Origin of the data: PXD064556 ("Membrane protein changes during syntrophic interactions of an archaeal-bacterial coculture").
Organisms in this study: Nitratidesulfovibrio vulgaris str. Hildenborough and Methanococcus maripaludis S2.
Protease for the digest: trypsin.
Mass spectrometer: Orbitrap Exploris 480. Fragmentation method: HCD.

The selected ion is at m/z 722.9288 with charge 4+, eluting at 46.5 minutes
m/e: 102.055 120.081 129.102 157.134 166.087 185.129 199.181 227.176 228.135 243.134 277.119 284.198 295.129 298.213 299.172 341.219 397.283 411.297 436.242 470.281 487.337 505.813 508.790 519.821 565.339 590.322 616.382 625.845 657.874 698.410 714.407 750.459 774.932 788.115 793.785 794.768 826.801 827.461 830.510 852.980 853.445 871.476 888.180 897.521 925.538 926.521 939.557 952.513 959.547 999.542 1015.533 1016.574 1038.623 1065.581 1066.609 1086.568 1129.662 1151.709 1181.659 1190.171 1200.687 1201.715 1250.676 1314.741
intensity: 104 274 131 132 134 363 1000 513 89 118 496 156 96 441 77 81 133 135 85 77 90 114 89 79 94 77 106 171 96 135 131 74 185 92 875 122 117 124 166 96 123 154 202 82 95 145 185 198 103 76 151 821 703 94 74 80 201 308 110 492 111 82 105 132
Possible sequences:
#1 IIALVPGINKDDIVINAIGETLELRAK (almost certain, 99%)
Theoretical neutral mass: 2887.6746 Da
Share of listed intensity explained: 60%
Bonds covered: 13 of 26
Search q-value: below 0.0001
Organism: Methanococcus maripaludis
Measured neutral mass: 2887.686 Da
Order not shown by the fragments: P6-V14, T21-L22, L24-K27
Interpreted peaks: 199.181 [a(2)], 793.785 [y(22)³⁺], 1016.574 [y(9)], 227.176 [b(2)], 1190.171 [y(22)²⁺], 298.213 [b(3)], 185.129 [IA internal], 888.180 [y(25)³⁺], 1129.662 [y(10)], 830.510 [y(7)], 284.198 [ALV internal], 926.521 [y(17)-H2O²⁺], 411.297 [b(4)], 397.283 [IALV internal], 157.134 [IA-CO internal], 1314.741 [y(12)], 129.102 [y(1)-H2O], 714.407 [y(13)²⁺], 243.134 [LE internal], 826.801 [y(23)³⁺], 1200.687 [y(11)], 1181.659 [y(22)-NH3²⁺], 616.382 [y(5)], 102.055 [immonium E], 959.547 [y(8)], 657.874 [y(12)²⁺], 565.339 [y(10)²⁺], 487.337 [y(4)], 228.135 [IN internal], 508.790 [y(9)²⁺], 299.172 [INA internal], 999.542 [y(9)-NH3]
Probably mixed in: ILNIKLEDVIEF, 2+, precursor 723.42. Ions: 166.087 [y(1)], 295.129 [y(2)], 341.219 [b(3)], 939.557 [b(8)], 1038.623 [b(9)], 1151.709 [b(10)]